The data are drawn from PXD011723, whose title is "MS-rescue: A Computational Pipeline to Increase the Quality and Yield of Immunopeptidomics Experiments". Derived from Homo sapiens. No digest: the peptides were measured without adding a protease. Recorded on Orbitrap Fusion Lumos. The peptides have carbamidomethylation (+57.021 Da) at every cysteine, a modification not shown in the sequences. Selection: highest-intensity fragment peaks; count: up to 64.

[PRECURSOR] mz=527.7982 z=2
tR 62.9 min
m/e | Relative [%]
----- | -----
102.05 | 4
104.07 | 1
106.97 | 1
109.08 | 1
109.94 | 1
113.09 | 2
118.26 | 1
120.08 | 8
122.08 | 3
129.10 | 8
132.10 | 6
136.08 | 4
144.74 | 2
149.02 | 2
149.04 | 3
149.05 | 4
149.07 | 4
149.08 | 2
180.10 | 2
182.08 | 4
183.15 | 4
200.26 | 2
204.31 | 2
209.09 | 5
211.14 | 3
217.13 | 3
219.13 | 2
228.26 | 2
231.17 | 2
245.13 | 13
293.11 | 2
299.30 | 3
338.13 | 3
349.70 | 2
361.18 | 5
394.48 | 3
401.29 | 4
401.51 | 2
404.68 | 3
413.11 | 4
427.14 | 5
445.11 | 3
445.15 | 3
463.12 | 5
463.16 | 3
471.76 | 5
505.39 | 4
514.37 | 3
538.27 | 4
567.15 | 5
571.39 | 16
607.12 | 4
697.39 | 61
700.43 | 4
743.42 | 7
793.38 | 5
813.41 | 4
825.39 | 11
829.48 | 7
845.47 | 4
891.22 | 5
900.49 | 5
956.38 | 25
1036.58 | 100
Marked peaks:
| m/z | ion |
|---|---|
| 102.05 | imm(E) |
| 132.10 | y1 |
| 209.09 | b2-NH3 |
| 338.13 | b3-NH3 |
| 401.29 | y3 |
| 514.37 | y4 |
| 571.39 | y5 |
| 700.43 | y6 |
| 793.38 | b7-NH3 |
| 829.48 | y7 |
Putative IDs: {"QPEEGLRLL": "fairly high"}
Calculated mass: 1053.5819 Da; Precursor error: -0.0 ppm; Source protein: Condensin-2 complex subunit G2 (NCAPG2, Q86XI2); Order not shown by the fragments: Q1-P2, R7-L8